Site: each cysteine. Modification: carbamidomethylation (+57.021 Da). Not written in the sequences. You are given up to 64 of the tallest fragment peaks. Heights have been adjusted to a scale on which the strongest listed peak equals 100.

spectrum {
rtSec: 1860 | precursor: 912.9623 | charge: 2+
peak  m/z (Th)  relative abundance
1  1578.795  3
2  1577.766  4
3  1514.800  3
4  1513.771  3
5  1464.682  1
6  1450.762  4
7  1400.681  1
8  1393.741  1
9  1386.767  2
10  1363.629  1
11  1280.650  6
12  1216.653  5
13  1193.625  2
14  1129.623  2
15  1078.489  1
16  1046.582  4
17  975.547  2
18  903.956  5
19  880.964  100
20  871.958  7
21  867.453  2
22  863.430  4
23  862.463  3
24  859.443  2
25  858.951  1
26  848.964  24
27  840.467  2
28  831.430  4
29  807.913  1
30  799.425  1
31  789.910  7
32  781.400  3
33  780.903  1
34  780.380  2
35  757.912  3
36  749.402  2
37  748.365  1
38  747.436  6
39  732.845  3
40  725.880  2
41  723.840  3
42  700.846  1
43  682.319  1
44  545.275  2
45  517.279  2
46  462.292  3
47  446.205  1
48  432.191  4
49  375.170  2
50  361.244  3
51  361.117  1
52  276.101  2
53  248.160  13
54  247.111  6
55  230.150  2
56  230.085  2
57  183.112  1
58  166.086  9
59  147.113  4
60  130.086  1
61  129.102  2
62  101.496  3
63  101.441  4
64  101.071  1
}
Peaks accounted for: 880.964: prec-CH4SO 2+; 248.160: y2; 789.910: y14 2+; 1280.650: y11; 247.111: b2; 747.436: y6; 903.956: prec-H2O 2+; 1216.653: y11-CH4SO; 1450.762: y13; 147.113: y1; 831.430: y15-CH4SO 2+; 1046.582: y9; 1577.766: b14; 863.430: y15 2+; 432.191: b4; 862.463: y7; 732.845: b13 2+; 462.292: y4; 723.840: b13-H2O 2+; 1513.771: b14-CH4SO; 757.912: y14-CH4SO 2+; 361.244: y3; 781.400: y14-NH3 2+; 129.102: y1-H2O; 375.170: b3; 1386.767: y13-CH4SO; 975.547: y8; 545.275: b5; 1193.625: y10; 1129.623: y10-CH4SO; 230.150: y2-H2O; 725.880: y13 2+; 517.279: a5; 780.380: b14-H2O 2+; 130.086: y1-NH3; 1078.489: b10; 780.903: y14-H2O 2+; 101.071: immonium Q; 1400.681: b13-CH4SO; 183.112: b2-CH4SO; 1464.682: b13; 446.205: int M[Oxidation]QGL; 1363.629: b12; 682.319: b12 2+; 1393.741: y12
Peptide candidates:
- VM[Oxidation]QGLSM[Oxidation]AIDRETITK (very strong)
Calculated mass: 1823.9121 Da; Mass error: -1.1 ppm; Bonds covered: 14 of 15; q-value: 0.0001; Observed mass: 1823.910 Da

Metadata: The digesting enzyme was trypsin. Acquired on Orbitrap Exploris 480 with HCD.